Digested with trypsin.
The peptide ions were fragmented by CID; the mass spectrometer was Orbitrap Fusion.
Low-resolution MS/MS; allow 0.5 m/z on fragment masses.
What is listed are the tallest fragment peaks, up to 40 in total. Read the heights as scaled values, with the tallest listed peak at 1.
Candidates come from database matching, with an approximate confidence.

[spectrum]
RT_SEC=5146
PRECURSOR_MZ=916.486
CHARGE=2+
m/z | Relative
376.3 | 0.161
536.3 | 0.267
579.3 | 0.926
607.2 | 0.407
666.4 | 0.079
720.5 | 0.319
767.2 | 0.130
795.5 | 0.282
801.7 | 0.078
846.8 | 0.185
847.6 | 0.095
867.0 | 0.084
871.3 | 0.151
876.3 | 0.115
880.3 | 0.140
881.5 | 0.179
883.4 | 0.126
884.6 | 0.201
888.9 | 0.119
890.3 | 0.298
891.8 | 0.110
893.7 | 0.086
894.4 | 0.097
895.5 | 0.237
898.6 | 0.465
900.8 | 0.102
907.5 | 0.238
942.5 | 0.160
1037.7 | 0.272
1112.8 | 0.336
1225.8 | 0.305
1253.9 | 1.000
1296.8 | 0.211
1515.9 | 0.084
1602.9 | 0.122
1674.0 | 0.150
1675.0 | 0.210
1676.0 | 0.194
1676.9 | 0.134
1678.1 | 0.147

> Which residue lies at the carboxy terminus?
Lysine (K).

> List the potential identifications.
[TMT6plex]-SFDSEFK[Acetyl]LAC[Carbamidomethyl]K[TMT6plex]
Confidence: near certain
Not ruled out: n/a

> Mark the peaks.
ion	m/z
y1	376.3
y2	536.3
b3	579.3
y3	607.2
b4	666.4
y4	720.5
b5	795.5
prec-H2O 2+	907.5
b6	942.5
y6	1037.7
b7	1112.8
b8	1225.8
y8	1253.9
b9	1296.8
y10	1515.9